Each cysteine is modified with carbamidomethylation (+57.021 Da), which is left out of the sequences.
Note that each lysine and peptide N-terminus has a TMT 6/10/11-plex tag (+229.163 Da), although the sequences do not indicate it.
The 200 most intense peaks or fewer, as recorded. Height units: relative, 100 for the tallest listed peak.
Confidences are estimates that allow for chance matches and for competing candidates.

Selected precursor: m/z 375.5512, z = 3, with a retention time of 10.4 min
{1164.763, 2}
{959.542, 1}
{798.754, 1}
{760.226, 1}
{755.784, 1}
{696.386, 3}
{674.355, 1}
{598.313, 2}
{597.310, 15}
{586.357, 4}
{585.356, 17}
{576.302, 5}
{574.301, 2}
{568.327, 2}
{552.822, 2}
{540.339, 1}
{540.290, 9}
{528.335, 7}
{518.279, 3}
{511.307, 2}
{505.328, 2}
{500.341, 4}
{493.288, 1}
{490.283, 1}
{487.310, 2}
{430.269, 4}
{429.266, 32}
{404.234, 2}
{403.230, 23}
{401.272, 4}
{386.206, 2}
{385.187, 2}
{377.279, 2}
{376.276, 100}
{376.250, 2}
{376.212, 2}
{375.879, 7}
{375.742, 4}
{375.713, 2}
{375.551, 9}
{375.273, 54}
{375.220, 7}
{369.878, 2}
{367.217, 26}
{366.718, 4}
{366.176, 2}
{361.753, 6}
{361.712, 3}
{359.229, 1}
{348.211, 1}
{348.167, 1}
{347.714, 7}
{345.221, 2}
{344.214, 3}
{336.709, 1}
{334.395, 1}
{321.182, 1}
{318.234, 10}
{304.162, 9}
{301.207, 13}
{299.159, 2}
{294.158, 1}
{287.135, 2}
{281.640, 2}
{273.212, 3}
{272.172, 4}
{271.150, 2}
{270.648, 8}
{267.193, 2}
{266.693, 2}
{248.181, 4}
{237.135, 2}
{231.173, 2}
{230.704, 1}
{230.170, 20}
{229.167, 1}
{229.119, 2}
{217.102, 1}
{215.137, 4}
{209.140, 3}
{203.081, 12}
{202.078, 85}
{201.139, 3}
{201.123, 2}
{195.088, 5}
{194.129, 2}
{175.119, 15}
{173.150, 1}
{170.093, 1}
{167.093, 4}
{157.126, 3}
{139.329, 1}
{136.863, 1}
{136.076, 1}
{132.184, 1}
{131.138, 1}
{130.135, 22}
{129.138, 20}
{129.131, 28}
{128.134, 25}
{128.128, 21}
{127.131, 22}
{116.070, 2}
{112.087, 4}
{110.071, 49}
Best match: AQVGHVER
Assignment confidence: 99%
Modifications: only the fixed ones
Chemical formula: C45[13C]4H82N15[15N]O14
Calculated mass: 1123.6301 Da
Precursor mass error: +1.5 ppm
Bond coverage: 7 of 7
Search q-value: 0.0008
Precursor neutral mass: 1123.632 Da
Residues the ladder does not order: none
Explained peaks:
- y1 +R, 175.119
- y2 +E, 304.162
- y3 +V, 403.230
- y4 +H, 540.290
- y4 2+, 270.648
- y5 +G, 597.310
- y5 2+, 299.159
- y6 +V, 696.386
- b1 +A, 301.207
- b2 +Q, 429.266
- b3 +V, 528.335
- b4 +G, 585.356
- b5 2+ +H, 361.712
- y2-NH3, 287.135
- y3-NH3, 386.206
- b3-NH3, 511.307
- b4-NH3, 568.327
- a1, 273.212
- a2, 401.272
- a3, 500.341
- precursor-NH3 3+, 369.878
- precursor 3+, 375.551
- internal-GH-CO, 167.093
- internal-GH, 195.088
- internal-VE-CO, 201.123
- internal-HV-CO, 209.140
- internal-VE, 229.119
- internal-HV, 237.135
- internal-VGH, 294.158
- internal-HVE-H2O, 348.167
- internal-HVE, 366.176
- H immonium, 110.071
- R-NH3 immonium, 112.087
- intact tag, 230.170
- reporter, 127.131
- reporter, 128.128
- reporter, 128.134
- reporter, 129.131
- reporter, 129.138
- reporter, 130.135
- reporter, 131.138
- intact tag isotope, 231.173
- y4 2+ isotope, 271.150
- y3 isotope, 404.234
- b2 isotope, 430.269
- b4 isotope, 586.357
- y5 isotope, 598.313

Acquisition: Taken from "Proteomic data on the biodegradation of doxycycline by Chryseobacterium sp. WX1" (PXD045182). Origin (species): Chryseobacterium sp. P567. Experimental condition: strain: WX1; material: cells; time: 24 h; medium: doxycycline degradation medium. Digestion: trypsin. How were the spectra acquired? On Orbitrap Exploris 480, using HCD.